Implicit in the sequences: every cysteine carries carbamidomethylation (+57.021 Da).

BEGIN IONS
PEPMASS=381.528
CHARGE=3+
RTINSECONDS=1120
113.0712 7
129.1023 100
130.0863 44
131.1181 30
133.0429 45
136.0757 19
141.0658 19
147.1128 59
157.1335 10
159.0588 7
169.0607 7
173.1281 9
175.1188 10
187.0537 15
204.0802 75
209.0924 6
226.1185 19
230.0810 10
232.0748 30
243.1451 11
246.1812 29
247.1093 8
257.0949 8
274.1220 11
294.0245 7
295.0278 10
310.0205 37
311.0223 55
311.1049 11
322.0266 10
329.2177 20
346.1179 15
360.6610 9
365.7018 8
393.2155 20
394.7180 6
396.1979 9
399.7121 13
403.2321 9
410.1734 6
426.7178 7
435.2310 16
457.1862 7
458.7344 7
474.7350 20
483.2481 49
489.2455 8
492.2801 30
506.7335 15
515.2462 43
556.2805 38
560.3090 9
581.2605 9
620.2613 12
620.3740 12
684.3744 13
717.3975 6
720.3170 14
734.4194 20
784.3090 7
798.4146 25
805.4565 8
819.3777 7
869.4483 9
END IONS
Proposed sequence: ICANKYM(+15.99)VK - 0.99
Chemical formula: C49H83N13O14S2; Calculated mass: 1141.5624 Da; Share of listed intensity explained: 55%; Bond coverage: 8 of 8; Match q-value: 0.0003; Measured neutral mass: 1141.562 Da; Order not shown by the fragments: none
What each peak is: y1 (147.1128), y2 (246.1812), y3 (393.2155), y4 (556.2805), y5 (684.3744), y6 (798.4146), y6++ (399.7121), y7 (869.4483), y7++ (435.2310), y8++ (515.2462), b2 (274.1220), y1-H2O (129.1023), y1-NH3 (130.0863), y3-CH4SO (329.2177), y4-CH4SO (492.2801), y5-CH4SO (620.3740), y6-CH4SO (734.4194), y7-CH4SO (805.4565), y7-CH4SO++ (403.2321), y7-NH3++ (426.7178), y8-CH4SO++ (483.2481), y8-NH3++ (506.7335), CAN internal (346.1179), YM(+15.99)V internal (410.1734), immonium C(cam) (133.0429), immonium Y (136.0757)

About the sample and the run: Species: Homo sapiens. Peptides were produced with trypsin as the protease. Mass spectrometer: Orbitrap Exploris 240. Fragmentation method: HCD.